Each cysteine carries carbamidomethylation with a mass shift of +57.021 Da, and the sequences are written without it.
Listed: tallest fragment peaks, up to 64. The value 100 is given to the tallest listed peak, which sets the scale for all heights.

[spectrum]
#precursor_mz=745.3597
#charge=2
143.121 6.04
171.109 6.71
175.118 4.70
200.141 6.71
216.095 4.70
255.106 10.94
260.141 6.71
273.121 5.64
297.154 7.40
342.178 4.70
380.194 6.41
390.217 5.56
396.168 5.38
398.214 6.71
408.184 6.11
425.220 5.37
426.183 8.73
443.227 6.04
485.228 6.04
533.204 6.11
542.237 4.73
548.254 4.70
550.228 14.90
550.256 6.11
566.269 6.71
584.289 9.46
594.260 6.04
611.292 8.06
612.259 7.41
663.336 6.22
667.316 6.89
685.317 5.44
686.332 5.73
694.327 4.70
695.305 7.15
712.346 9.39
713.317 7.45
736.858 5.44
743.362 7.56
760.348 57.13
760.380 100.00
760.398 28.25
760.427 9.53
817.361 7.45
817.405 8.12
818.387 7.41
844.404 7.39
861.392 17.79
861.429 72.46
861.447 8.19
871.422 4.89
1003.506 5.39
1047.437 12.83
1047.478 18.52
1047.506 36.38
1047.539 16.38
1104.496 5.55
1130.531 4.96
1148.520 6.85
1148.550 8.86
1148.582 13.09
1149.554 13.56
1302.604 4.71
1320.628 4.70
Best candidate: GLGNTWTPICNTR [confident, 99%]
Formula: C63H100N20O20S | Monoisotopic mass: 1488.7143 Da | Mass error: -6.4 ppm | Explained intensity: 46% | Backbone bonds with an ion: 8 of 12 | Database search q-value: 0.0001 | From protein: WD repeat and HMG-box DNA-binding protein 1 (WDHD1, O75717) | Position in protein: 653-665 | Organism: Homo sapiens | Order taken from the database: G1-L2, G3-N4, I9-C10, N11-T12
Peak annotations: a(2) (143.121) | b(2) (171.109) | y(1) (175.118) | a(3) (200.141) | internal GNT (273.121) | b(4) (342.178) | y(3) (390.217) | b(5)-H2O (425.220) | b(5) (443.227) | y(4)-NH3 (533.204) | y(9)-NH3++ (566.269) | b(6)-H2O (611.292) | y(5) (663.336) | b(7)-H2O (712.346) | b(7)-NH3 (713.317) | prec-NH3++ (736.858) | y(6)-NH3 (743.362) | y(6) (760.380) | y(7)-NH3 (844.404) | y(7) (861.429) | y(8) (1047.506) | y(9)-H2O (1130.531) | y(9) (1148.550) | y(11)-NH3 (1302.604)

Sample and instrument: Species: Homo sapiens. Shotgun proteome profiling of a human induced pluripotent stem cell line using a long monolithic silica C18 column without prefractionation. Replicate injections were measured to build a protein database; no experimental comparison is designed. The sample: material: induced pluripotent stem cells; strain: 32R1-P32. Proteins were digested with trypsin. What were the spectra measured on? TripleTOF 5600.